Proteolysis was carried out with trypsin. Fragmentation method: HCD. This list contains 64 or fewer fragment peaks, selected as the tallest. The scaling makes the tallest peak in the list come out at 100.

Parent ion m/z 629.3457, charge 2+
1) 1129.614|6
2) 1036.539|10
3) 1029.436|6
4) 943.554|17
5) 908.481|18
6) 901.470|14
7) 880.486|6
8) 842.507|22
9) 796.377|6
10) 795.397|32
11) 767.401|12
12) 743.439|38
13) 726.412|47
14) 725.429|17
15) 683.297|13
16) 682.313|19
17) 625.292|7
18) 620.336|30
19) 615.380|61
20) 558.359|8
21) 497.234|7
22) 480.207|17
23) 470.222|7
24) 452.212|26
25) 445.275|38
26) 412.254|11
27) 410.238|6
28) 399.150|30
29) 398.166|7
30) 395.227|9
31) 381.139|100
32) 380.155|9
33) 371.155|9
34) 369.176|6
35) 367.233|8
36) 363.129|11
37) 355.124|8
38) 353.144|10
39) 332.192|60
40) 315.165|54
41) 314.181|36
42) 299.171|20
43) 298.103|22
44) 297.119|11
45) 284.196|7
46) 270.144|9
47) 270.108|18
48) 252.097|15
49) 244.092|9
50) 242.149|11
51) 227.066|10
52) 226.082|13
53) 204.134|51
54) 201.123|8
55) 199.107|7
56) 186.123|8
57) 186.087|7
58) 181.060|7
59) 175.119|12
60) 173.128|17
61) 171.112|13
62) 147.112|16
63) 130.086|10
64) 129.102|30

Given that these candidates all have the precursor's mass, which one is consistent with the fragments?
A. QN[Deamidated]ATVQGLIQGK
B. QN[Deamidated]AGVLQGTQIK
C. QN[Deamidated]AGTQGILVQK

Candidate A: QN[Deamidated]ATVQGLIQGK. Ion matches (b and y): 11 for A, 4 for B and 4 for C.

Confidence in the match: very strong
Labelled peaks:
y1-H2O: 129.10
y1-NH3: 130.09
y1: 147.11
internal-GL: 171.11
internal-TV-CO: 173.13
internal-QG: 186.09
y2-H2O: 186.12
internal-TV: 201.12
y2: 204.13
b2-H2O: 226.08
b2-NH3: 227.07
internal-IQ: 242.15
b2: 244.09
internal-GLI: 284.20
b3-H2O: 297.12
b3-NH3: 298.10
internal-QGL: 299.17
y3-H2O: 314.18
y3-NH3: 315.17
y3: 332.19
b4-H2O: 398.17
b4-NH3: 399.15
internal-QGLI: 412.25
y4: 445.28
b5-H2O: 497.23
y5: 558.36
y6: 615.38
precursor-H2O^2: 620.34
b6-H2O: 625.29
b7-H2O: 682.31
b7-NH3: 683.30
y7-NH3: 726.41
y7: 743.44
b8-H2O: 795.40
b8-NH3: 796.38
y8: 842.51
b9-H2O: 908.48
y9: 943.55
b10-H2O: 1036.54
y11: 1129.61